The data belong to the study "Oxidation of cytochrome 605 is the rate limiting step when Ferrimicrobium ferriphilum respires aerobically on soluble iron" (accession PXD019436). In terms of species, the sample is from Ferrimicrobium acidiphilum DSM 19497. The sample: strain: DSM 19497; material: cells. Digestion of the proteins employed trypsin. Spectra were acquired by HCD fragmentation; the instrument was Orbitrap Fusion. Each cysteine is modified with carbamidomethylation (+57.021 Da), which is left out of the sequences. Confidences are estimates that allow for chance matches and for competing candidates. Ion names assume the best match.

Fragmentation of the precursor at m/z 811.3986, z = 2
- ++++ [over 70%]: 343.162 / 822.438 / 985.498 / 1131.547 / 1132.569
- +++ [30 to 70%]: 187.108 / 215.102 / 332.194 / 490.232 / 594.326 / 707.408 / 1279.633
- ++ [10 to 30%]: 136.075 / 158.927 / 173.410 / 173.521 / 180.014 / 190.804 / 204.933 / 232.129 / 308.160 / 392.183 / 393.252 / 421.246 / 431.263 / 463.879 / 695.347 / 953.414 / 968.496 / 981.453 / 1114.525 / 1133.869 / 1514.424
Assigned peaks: 332.194 y3 +ANK | 431.263 y4 +V | 594.326 y5 +Y | 707.408 y6 +L | 822.438 y7 +N(deam) | 985.498 y8 +Y | 1132.569 y9 +F | 1279.633 y10 +F | 215.102 b2 +DV | 343.162 b3 +Q | 490.232 b4 +F | 187.108 a2 | 392.183 int(YN(deam)L) | 136.075 Imm-Y
Peptide: DVQFFYN(deam)LYVANK (confidence 0.99)
Modified residues: deamidation on N7; Chemical formula: C78H108N16O22; Intensity explained: 67%; Bond coverage: 9 of 12; Organism: Ferrimicrobium acidiphilum; Precursor neutral mass: 1620.783 Da